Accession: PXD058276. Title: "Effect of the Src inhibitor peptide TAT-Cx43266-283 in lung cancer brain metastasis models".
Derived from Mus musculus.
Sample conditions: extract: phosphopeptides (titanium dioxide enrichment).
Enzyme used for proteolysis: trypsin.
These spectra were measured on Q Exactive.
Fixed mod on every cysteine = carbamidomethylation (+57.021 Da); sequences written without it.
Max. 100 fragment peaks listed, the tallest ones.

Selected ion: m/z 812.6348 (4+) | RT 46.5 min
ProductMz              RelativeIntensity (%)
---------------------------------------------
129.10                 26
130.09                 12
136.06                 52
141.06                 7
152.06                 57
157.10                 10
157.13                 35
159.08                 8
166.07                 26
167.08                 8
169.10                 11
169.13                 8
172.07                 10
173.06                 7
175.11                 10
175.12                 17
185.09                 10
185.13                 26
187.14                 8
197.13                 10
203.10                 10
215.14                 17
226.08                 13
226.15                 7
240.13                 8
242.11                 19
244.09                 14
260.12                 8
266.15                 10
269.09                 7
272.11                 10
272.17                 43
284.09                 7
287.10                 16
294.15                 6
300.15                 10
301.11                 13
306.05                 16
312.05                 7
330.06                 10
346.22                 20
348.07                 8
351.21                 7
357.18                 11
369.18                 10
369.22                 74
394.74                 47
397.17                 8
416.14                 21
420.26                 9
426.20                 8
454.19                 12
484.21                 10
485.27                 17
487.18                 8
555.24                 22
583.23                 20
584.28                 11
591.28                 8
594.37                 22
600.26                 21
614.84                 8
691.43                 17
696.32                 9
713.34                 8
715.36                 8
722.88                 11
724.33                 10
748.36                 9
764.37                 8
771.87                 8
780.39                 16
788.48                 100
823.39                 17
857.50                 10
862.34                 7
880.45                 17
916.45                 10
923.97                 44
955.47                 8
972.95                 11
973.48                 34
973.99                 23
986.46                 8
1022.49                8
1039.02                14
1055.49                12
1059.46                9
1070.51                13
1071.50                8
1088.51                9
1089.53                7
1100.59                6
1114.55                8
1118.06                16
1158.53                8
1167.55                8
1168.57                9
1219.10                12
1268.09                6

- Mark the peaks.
  175.12: y1 | 272.17: y2 | 369.22: y3 | 594.37: y5 | 691.43: y6 | 346.22: y6++ | 788.48: y7 | 394.74: y7++ | 955.47: y8 | 771.87: y13++ | 972.95: y17++ | 1022.49: y18++ | 1268.09: y23++ | 185.13: b2 | 300.15: b3 | 357.18: b4 | 600.26: b6 | 713.34: b7 | 351.21: y3-H2O | 857.50: y8-H3PO4 | 1100.59: y10-H3PO4 | 614.84: y11-H3PO4++ | 722.88: y13-H3PO4++ | 780.39: y14-H3PO4++ | 880.45: y16-H3PO4++ | 923.97: y17-H3PO4++ | 1039.02: y19-H3PO4++ | 1118.06: y21-H3PO4++ | 1158.53: y21-NH3++ | 1168.57: y22-H3PO4++ | 1219.10: y23-H3PO4++ | 454.19: b5-NH3 | 583.23: b6-NH3 | 696.32: b7-NH3 | 1055.49: b11-H2O | 157.13: a2 | 141.06: internal TG-H2O | 159.08: internal TG | 172.07: internal GN | 173.06: internal DG | 175.11: internal TT-CO | 185.09: internal TT-H2O | 187.14: internal IT-CO | 197.13: internal IT-H2O | 203.10: internal TT | 215.14: internal IT | 226.08: internal NE-H2O | 226.15: internal PK | 242.11: internal TTG-H2O | 244.09: internal NE | 260.12: internal TTG | 287.10: internal DGN | 301.11: internal GNE | 416.14: internal DGNE | 420.26: internal PPPK

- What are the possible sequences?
  IADGNEITTGTMVSSIDSEKQDS[Phospho]PPPKPPR, 99%

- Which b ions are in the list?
  b2, b3, b4, b6 and b7.

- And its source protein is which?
  Tyrosine-protein phosphatase non-receptor type 12 (Ptpn12, P35831), residues 309 to 338.

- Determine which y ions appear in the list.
  y1, y2, y3, y5, y6, y7, y8, y13, y17, y18 and y23.